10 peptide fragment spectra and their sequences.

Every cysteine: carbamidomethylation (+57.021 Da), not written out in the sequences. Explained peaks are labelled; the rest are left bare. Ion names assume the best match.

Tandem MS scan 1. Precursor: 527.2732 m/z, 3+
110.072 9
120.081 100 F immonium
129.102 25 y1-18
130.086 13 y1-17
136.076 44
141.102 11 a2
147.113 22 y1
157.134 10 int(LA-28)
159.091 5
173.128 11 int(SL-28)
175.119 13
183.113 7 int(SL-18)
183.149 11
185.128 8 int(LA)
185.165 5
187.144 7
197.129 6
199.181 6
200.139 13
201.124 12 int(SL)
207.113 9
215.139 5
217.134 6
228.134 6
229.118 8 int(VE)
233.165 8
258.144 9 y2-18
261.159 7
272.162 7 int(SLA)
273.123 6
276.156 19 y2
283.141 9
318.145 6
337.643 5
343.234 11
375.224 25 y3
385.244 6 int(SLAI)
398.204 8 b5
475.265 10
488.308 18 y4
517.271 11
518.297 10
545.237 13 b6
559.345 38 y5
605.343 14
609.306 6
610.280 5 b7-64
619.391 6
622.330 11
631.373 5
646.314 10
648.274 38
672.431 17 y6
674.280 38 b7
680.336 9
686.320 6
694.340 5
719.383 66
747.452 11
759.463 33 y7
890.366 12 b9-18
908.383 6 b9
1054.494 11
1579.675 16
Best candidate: APGTAM[+15.9949]EFSLAIVEK, probability 0.99
Modified residues: oxidation on M6; Bonds covered: 10 of 14

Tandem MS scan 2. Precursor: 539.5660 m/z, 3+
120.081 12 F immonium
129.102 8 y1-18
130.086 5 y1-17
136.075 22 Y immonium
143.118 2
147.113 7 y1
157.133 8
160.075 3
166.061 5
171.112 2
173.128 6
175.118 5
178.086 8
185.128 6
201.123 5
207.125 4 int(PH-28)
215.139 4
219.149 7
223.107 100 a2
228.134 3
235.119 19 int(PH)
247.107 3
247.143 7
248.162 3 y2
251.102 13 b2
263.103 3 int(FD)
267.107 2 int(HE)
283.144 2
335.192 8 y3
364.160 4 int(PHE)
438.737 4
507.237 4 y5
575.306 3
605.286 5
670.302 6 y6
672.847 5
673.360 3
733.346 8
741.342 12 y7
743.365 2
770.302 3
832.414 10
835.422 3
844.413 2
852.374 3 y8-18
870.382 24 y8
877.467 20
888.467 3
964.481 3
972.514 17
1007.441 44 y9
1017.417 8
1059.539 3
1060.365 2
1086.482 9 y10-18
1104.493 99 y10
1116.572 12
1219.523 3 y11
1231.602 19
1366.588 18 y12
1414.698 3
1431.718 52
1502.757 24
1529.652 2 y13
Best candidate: SYFDPHEAYGDSTK, probability 0.99
Modified residues: none; Bonds covered: 12 of 13

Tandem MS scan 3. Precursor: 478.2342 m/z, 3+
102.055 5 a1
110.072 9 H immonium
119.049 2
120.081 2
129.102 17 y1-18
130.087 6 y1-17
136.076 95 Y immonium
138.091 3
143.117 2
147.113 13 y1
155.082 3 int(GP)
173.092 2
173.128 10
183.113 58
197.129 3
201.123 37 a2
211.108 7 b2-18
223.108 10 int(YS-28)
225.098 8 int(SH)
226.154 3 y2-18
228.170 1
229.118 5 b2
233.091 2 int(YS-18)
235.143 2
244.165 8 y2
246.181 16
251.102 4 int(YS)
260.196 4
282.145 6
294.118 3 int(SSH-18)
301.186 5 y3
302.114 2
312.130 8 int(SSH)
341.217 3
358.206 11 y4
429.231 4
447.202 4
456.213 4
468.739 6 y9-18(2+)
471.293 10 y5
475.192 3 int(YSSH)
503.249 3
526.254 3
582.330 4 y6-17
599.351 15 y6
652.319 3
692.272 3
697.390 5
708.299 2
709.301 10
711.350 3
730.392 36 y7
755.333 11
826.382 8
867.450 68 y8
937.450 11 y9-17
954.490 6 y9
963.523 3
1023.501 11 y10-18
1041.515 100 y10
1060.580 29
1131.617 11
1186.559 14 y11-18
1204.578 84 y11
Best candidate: EVYSSHMQLGGPK, probability 0.99
Modified residues: none; Bonds covered: 11 of 12

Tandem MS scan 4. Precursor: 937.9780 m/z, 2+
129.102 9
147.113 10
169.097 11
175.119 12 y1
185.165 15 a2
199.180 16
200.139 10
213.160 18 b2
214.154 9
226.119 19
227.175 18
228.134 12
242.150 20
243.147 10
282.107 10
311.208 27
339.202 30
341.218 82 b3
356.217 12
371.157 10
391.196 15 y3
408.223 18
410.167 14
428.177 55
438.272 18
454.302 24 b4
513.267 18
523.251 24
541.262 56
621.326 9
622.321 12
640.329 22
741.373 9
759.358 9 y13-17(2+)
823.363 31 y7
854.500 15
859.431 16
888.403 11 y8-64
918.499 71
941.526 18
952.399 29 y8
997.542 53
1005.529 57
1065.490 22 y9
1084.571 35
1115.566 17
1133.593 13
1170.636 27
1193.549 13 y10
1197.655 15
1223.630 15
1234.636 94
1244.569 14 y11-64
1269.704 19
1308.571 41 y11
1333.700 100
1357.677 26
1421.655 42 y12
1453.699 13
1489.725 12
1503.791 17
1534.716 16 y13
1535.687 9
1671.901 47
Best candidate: VLQILDQLEGEM[+15.9949]VSER, probability 0.99
Modified residues: oxidation on M12; Bonds covered: 10 of 15
Apparently also in the isolation window: DSPAGIVTQSPSIM[+15.9949]DLVK, charge 2, m/z 937.48; its peaks: 147.11 y1, 371.16 b4, 428.18 b5, 541.26 b6, 621.33 y5, 640.33 b7, 741.37 b8, 918.50 y8, 1005.53 y9, 1133.59 y10, 1234.64 y11, 1333.70 y12, 1671.90 y16

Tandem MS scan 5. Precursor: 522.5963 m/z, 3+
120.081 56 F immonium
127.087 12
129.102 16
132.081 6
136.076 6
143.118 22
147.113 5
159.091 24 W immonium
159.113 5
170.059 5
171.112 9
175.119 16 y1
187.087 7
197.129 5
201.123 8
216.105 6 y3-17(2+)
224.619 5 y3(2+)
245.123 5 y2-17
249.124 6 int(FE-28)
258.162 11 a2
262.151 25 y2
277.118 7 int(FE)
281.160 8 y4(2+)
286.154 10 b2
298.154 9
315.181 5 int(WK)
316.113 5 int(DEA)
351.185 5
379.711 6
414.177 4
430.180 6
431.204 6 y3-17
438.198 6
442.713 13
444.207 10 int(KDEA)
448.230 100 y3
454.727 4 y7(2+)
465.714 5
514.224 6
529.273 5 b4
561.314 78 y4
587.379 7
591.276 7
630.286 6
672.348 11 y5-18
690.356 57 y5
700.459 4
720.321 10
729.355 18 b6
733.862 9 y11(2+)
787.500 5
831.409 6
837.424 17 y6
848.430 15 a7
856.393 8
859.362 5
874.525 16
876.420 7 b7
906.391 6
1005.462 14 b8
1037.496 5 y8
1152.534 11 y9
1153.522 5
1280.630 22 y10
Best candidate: VWKDEAFEIWSR, probability 0.99
Modified residues: none; Bonds covered: 11 of 11

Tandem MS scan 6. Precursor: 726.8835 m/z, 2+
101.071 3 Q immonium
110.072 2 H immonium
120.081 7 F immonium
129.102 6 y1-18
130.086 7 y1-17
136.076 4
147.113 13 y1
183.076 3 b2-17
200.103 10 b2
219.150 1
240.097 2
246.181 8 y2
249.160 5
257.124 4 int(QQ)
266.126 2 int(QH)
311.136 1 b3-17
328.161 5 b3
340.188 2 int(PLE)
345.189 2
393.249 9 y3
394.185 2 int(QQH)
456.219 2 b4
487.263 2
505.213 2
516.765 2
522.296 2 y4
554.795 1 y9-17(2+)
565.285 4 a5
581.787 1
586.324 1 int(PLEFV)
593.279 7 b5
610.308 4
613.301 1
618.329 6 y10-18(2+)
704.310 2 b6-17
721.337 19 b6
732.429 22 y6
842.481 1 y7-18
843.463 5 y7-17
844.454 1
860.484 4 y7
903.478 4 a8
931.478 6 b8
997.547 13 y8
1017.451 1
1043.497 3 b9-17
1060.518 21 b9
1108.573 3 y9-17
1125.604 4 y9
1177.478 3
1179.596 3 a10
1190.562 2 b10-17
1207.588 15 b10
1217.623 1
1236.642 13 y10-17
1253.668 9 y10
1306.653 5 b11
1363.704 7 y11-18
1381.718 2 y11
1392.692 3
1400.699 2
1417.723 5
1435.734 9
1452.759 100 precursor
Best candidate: AQQQHQPLEFVK, probability 0.99
Modified residues: none; Bonds covered: 10 of 11

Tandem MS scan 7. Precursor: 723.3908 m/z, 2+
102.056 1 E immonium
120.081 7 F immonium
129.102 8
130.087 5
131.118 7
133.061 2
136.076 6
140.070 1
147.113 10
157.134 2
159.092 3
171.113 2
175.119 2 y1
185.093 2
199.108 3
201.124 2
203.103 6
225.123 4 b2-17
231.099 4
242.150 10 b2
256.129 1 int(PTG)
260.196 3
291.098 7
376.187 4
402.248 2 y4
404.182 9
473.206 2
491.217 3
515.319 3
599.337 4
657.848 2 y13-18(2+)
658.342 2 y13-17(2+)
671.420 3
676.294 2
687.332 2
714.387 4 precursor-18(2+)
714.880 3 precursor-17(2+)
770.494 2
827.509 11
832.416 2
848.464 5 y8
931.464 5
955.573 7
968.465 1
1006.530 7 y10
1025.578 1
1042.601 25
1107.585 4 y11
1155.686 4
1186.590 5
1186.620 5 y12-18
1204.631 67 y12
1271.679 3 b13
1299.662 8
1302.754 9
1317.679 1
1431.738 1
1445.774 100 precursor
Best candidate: IQPTGTGELFGGLR, probability 0.90
Modified residues: none; Bonds covered: 6 of 13

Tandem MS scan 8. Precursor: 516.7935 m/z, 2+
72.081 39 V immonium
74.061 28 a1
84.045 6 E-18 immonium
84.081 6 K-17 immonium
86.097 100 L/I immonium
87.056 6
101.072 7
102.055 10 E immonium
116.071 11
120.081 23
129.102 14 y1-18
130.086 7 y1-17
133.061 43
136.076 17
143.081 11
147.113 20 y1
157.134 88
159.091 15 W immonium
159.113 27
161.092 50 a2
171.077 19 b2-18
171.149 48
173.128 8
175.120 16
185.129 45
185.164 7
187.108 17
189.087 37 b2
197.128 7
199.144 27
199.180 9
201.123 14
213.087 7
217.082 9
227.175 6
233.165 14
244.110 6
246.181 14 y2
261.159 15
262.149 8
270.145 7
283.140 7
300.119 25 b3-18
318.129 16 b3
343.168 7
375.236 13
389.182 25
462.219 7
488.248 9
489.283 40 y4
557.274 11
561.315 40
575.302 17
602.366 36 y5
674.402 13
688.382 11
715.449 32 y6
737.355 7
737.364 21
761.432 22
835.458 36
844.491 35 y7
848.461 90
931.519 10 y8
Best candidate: TSELLGWVK, probability 0.90
Modified residues: none; Bonds covered: 7 of 8

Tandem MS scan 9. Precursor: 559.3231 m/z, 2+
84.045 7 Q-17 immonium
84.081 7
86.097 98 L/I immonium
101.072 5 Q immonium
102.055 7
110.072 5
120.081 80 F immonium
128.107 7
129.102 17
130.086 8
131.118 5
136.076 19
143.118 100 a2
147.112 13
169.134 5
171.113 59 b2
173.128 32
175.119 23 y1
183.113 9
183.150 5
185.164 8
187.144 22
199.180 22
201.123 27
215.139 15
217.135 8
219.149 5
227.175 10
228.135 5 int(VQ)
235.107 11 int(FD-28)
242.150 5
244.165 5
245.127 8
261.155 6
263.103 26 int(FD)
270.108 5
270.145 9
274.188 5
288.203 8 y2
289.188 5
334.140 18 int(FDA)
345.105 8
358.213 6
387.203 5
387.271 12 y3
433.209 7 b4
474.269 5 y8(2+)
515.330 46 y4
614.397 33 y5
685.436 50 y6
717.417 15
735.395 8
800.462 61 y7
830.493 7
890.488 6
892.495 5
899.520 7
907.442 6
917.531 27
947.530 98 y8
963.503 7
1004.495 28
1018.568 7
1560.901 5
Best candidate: AVFDAVQVLR, probability 0.99
Modified residues: none; Bonds covered: 8 of 9

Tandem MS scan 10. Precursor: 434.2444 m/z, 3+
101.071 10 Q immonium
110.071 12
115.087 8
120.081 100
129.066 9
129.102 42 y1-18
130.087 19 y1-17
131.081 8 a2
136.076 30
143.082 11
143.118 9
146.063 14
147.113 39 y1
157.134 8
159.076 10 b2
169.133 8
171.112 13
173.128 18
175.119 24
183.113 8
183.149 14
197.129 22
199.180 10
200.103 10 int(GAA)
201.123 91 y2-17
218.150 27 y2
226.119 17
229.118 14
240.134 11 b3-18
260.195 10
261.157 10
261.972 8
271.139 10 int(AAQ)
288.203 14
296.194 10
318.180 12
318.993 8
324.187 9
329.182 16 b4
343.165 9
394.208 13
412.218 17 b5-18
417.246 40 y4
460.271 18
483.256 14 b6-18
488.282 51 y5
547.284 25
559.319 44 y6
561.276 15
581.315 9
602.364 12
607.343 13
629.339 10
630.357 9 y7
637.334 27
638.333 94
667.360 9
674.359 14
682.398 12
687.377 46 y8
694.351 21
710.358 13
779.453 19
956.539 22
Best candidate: ASVATALGAAAAQAK, probability 0.99
Modified residues: none; Bonds covered: 9 of 14

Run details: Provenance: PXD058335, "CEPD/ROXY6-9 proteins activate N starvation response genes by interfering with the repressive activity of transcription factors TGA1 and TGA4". The sample was obtained from Arabidopsis thaliana. Proteolysis was carried out with trypsin. Mass spectrometer: Q Exactive HF. The software merged each recognised isotope cluster into one peak at charge 1.